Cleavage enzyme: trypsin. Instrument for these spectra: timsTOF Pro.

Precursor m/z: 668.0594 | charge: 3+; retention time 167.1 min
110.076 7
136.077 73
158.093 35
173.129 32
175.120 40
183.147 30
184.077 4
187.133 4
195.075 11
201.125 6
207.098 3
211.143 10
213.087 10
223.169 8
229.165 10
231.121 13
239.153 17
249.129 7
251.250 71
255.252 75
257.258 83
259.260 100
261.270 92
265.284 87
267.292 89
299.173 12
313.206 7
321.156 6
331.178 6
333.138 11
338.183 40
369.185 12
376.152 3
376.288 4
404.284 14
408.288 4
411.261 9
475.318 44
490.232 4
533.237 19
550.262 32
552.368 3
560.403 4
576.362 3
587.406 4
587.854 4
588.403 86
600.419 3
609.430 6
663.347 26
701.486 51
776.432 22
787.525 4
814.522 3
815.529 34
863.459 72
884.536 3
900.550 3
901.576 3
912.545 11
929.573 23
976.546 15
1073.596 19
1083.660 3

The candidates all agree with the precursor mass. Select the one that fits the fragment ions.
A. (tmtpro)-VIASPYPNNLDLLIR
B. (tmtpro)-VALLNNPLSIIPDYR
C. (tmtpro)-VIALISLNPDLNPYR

Answer: B
Matched b and y fragment ions: 3 for A, 14 for B and 5 for C.

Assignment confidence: 99%
Identified fragments: b3 at 588.403, immonium Y at 136.077, y7 at 863.459, b4 at 701.486, b2 at 475.318, y1 at 175.120, y2 at 338.183, y1-NH3 at 158.093, b5 at 815.529, y4 at 550.262, int(LS-CO) at 173.129, int(PL-CO) at 183.147, y5 at 663.347, b6 at 929.573, y6 at 776.432, y4-NH3 at 533.237, y9 at 1073.596, y8 at 976.546, b1 at 404.284, b6-NH3 at 912.545, int(PD) at 213.087, int(PL) at 211.143, int(PLSI) at 411.261, int(LS) at 201.125, y2-NH3 at 321.156, a3 at 560.403, a1 at 376.288, int(PDY) at 376.152, a6 at 901.576